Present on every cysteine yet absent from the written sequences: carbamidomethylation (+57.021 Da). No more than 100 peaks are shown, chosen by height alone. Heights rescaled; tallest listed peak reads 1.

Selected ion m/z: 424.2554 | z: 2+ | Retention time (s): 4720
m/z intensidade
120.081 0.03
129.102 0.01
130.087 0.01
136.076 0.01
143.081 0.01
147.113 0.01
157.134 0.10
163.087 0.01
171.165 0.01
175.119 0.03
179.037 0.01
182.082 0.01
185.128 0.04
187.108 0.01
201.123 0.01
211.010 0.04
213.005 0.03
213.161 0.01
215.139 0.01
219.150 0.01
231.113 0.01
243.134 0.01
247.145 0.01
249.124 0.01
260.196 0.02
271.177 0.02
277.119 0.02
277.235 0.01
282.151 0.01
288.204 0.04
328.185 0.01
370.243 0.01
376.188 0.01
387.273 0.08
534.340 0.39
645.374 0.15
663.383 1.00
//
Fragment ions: immonium F = 120.081, a2 = 157.134, y1 = 175.119, b2 = 185.128, int. VL = 213.161, int. LE-CO = 215.139, int. FV-CO = 219.150, int. LE = 243.134, int. FV = 247.145, int. EF-CO = 249.124, y2-NH3 = 271.177, int. EF = 277.119, y2 = 288.204, y3-NH3 = 370.243, int. EFV = 376.188, y3 = 387.273, y4 = 534.340, y5-H2O = 645.374, y5 = 663.383
Likeliest peptide: ALEFVLR
Confidence: 99%
Molecular formula: C40H66N10O10
Explained intensity: 92%
Backbone bonds with an ion: 5 of 6
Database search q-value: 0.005
Protein: Collagen alpha-3(VI) chain (COL6A3, P12111)
Cleavage: one end was not made by the enzyme
Order not shown by the fragments: A1-L2

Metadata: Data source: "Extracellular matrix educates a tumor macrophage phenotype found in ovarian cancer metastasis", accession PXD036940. The analysed material came from Homo sapiens. The study asks whether the tumor extracellular matrix directly educates tumor-associated macrophage phenotypes in ovarian cancer omental metastasis. Patient metastatic tissues were decellularized, and their ECM composition was profiled by ECM-focused proteomics; these profiles were grouped into ECM composition groups and related to disease score and immune cell counts. Monocytes were then cultured on the decellularized tissues. Decellularized tissue sections; ECM enriched, solubilized in 8 M urea, reduced, alkylated, Lys-C and trypsin digested; label-free nanoUPLC-MS/MS (Orbitrap), Mascot search. Conditions of this sample: clinical group: ovarian cancer metastasis; extract: ECM enrichment, urea solubilization, trypsin digest. Enzyme: trypsin. Instrument of acquisition: Q Exactive.